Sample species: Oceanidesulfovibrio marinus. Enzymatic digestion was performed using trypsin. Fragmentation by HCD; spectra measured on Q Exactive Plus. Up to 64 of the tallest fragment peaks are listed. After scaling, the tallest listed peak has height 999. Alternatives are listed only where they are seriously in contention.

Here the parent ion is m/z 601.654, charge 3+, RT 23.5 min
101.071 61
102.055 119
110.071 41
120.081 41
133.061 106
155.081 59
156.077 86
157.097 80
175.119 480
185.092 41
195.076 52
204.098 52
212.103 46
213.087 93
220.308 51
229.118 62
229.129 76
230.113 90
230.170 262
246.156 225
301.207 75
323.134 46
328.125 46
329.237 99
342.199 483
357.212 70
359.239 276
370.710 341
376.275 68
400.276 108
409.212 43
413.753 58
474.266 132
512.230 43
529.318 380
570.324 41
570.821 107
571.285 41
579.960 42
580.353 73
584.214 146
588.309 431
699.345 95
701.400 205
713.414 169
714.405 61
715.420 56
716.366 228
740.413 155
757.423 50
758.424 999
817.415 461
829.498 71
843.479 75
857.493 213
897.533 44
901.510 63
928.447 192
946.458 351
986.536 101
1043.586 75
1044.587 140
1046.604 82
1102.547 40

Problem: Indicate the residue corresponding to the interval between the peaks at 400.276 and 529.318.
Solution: Here the gap is 129.042, a match for glutamate (E) with its residue mass of 129.043.

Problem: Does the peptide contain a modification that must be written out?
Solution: Affirmative: a TMT 6/10/11-plex tag on the N-terminus.

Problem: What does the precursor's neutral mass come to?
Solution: With 1.00728 as the proton mass, (m/z − 1.00728) × 3 = 1801.940 Da.

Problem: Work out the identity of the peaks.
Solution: 101.071 [imm Q], 102.055 [imm E], 157.097 [internal GV], 175.119 [y1], 212.103 [internal TQ-H2O], 229.118 [internal VE], 229.129 [y2-NH3], 230.113 [internal TQ], 230.170 [intact tag], 246.156 [y2], 329.237 [b1], 359.239 [y3], 400.276 [b2], 409.212 [y7 2+], 474.266 [y4], 529.318 [b3], 571.285 [y5-NH3], 588.309 [y5], 699.345 [y6-NH3], 701.400 [b5], 716.366 [y6], 740.413 [b6-H2O], 758.424 [b6], 817.415 [y7], 829.498 [a7], 857.493 [b7], 928.447 [y8-H2O], 946.458 [y8], 986.536 [b8], 1102.547 [y10]

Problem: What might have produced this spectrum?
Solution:
1) [TMT6plex]-VAEATGVETQNDLAR (firm)

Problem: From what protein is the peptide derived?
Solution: Transcriptional regulator (DQK91_16020, A0A6P1ZCQ5), residues 13 to 27; number of other genes with the same peptide: 1.